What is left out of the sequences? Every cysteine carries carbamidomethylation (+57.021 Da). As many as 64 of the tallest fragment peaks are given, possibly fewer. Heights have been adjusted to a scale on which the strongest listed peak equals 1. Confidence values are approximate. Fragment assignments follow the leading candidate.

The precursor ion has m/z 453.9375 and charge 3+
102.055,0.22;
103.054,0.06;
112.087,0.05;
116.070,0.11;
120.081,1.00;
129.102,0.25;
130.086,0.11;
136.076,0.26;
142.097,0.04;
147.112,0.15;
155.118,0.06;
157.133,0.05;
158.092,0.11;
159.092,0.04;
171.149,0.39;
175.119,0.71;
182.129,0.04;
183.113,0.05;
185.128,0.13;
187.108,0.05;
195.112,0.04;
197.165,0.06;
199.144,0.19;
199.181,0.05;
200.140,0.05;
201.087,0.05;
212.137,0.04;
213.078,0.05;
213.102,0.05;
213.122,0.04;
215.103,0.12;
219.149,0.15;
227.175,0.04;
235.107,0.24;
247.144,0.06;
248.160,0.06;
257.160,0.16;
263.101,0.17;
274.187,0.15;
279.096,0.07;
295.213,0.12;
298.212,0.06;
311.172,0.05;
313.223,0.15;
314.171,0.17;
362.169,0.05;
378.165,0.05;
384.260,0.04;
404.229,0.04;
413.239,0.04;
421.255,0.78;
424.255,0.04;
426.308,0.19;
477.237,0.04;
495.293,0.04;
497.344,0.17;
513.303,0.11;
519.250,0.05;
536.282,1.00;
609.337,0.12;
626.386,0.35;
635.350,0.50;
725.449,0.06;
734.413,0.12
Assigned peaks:
175.119 → y1 +R
274.187 → y2 +V
421.255 → y3 +F
536.282 → y4 +D
635.350 → y5 +V
734.413 → y6 +V
200.140 → b2 +KA
313.223 → b3 +I
426.308 → b4 +L
497.344 → b5 +A
626.386 → b6 +E
725.449 → b7 +V
158.092 → y1-NH3
257.160 → y2-NH3
404.229 → y3-NH3
519.250 → y4-NH3
182.129 → b2-H2O
183.113 → b2-NH3
295.213 → b3-H2O
157.133 → AI-CO internal
171.149 → VV-CO internal
185.128 → AI internal
187.108 → VD-CO internal
199.144 → VV internal
199.181 → IL-CO internal
201.087 → AE internal
215.103 → VD internal
219.149 → FV-CO internal
227.175 → IL internal
235.107 → DF-CO internal
247.144 → FV internal
263.101 → DF internal
298.212 → AIL internal
314.171 → LAE internal
362.169 → VDF internal
413.239 → LAEV internal
102.055 → Imm-E
112.087 → Imm-R-NH3
120.081 → Imm-F
Match: KAILAEVVDFVR, secure
Chemical formula: C63H106N16O17; Precursor error: -1.1 ppm; Share of listed intensity explained: 80%; Backbone bonds with an ion: 10 of 11; Measured neutral mass: 1358.791 Da

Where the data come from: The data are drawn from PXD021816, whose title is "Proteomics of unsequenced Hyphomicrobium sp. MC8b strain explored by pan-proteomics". The sample was prepared from Hyphomicrobium sp. MC8b. Experimental condition: strain: MC8b; material: cells; medium: mineral minimal medium; time: exponential phase; genome: PRJEB40967. Digestion: trypsin. The mass spectrometer used for acquisition was Q Exactive HF.